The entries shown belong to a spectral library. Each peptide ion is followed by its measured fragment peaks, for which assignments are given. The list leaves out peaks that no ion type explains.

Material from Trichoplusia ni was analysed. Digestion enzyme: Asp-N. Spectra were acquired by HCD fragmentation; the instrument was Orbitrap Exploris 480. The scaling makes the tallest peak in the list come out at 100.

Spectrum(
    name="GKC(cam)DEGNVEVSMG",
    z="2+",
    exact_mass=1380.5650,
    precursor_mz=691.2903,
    peaks=[(186.124, 37, "b2"), (207.080, 100, "y2"), (294.112, 35, "y3"), (744.262, 36, "b7-NH3"), (761.289, 39, "b7"), (860.357, 37, "b8"), (989.405, 66, "b9"), (1157.495, 49, "b11-H2O")]
)
Posterior probability: 99%

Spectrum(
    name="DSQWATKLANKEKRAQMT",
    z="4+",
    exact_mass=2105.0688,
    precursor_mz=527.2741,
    peaks=[(120.066, 50, "y1"), (159.092, 61, "imm(W)"), (175.072, 100, "a2"), (185.056, 27, "b2-H2O"), (203.066, 35, "b2"), (216.097, 24, "internal SQ"), (230.150, 16, "internal TK"), (251.106, 12, "y2"), (258.125, 10, "internal WA"), (313.115, 24, "b3-H2O"), (331.124, 10, "b3"), (506.953, 13, "y13 3+"), (530.632, 29, "y14 3+"), (553.297, 23, "y9 2+"), (588.810, 21, "y10 2+"), (592.659, 53, "y15 3+"), (645.354, 51, "y11 2+"), (700.398, 20, "y12-H2O 2+"), (709.401, 42, "y12 2+"), (734.399, 35, "y6"), (759.926, 55, "y13 2+"), (795.443, 86, "y14 2+"), (863.442, 21, "y7"), (888.485, 33, "y15 2+")]
)
Posterior probability: 99%

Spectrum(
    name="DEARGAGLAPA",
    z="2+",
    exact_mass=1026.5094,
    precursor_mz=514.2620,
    peaks=[(169.098, 4, "y2-H2O"), (187.108, 100, "y2"), (245.077, 2, "b2"), (258.145, 4, "y3"), (640.265, 2, "b7-NH3"), (657.295, 5, "b7"), (742.386, 12, "a8"), (753.359, 2, "b8-NH3"), (770.381, 19, "b8"), (813.423, 47, "a9"), (841.417, 47, "b9")]
)
Posterior probability: 99%

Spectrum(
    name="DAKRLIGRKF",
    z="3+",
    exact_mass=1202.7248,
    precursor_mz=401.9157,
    peaks=[(120.081, 50, "imm(F)"), (159.077, 44, "a2"), (166.086, 6, "y1"), (187.072, 7, "b2"), (236.138, 6, "b4 2+"), (339.894, 4, "y8 3+"), (342.225, 4, "internal GRK"), (363.574, 84, "y9 3+"), (395.913, 8, "prec-H2O 3+"), (396.241, 27, "prec-NH3 3+"), (436.777, 5, "y7-NH3 2+"), (445.290, 22, "y7 2+"), (500.825, 16, "y8-NH3 2+"), (507.304, 39, "y4"), (509.338, 100, "y8 2+"), (519.831, 5, "b9 2+"), (536.342, 5, "y9-NH3 2+"), (544.857, 38, "y9 2+"), (620.389, 9, "y5"), (733.470, 8, "y6")]
)
Posterior probability: 99%